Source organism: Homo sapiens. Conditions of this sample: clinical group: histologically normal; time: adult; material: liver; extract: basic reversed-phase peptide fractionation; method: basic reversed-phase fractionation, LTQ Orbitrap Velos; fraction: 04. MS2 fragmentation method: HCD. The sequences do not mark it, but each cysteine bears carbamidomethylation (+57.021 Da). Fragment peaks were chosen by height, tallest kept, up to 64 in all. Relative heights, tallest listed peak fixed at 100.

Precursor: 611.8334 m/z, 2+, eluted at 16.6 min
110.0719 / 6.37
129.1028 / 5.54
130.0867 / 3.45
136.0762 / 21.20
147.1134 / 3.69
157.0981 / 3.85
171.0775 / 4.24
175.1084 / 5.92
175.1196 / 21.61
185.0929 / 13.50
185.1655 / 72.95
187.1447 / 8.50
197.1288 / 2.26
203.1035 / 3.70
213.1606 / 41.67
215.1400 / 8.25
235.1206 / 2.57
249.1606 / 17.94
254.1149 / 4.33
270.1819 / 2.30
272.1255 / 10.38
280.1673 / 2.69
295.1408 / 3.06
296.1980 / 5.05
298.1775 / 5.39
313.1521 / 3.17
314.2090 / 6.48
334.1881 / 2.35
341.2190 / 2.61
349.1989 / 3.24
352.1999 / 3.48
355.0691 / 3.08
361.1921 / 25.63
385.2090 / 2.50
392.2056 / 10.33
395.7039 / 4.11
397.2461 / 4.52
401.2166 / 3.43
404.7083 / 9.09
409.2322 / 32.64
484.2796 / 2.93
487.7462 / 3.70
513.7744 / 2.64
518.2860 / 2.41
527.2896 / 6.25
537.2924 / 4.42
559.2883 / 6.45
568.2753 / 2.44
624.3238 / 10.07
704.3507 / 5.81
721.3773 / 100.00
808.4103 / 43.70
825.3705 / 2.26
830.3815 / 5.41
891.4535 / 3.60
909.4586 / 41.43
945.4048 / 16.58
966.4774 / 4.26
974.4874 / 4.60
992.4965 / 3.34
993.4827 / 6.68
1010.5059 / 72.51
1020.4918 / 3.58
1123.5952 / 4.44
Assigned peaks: y1 +R 175.12 | y3 +PH 409.23 | y4 +Q 537.29 | y5 +S 624.32 | y6 +P 721.38 | y6^2 361.19 | y7 +S 808.41 | y7^2 404.71 | y8 +T 909.46 | y9 +T 1010.51 | y10 +L 1123.60 | b2 +VL 213.16 | b3 +T 314.21 | y3-NH3 392.21 | y6-NH3 704.35 | y7-H2O^2 395.70 | y8-H2O 891.45 | y9-H2O 992.50 | y9-NH3 993.48 | b3-H2O 296.20 | b4-H2O 397.25 | b5-H2O 484.28 | a2 185.17 | internal-SP-CO 157.10 | internal-TT-CO 175.11 | internal-SP 185.09 | internal-LT-CO 187.14 | internal-LT-H2O 197.13 | internal-TT 203.10 | internal-LT 215.14 | internal-PH 235.12 | internal-SPS-H2O 254.11 | internal-SPS 272.13 | internal-PSQ-H2O 295.14 | internal-PSQ 313.15 | immonium H 110.07
Peptide: VLTTSPSQPHR
Match probability: 99%
Modifications: none
Intensity explained: 80%
Bond coverage: 9 of 10
Species: Homo sapiens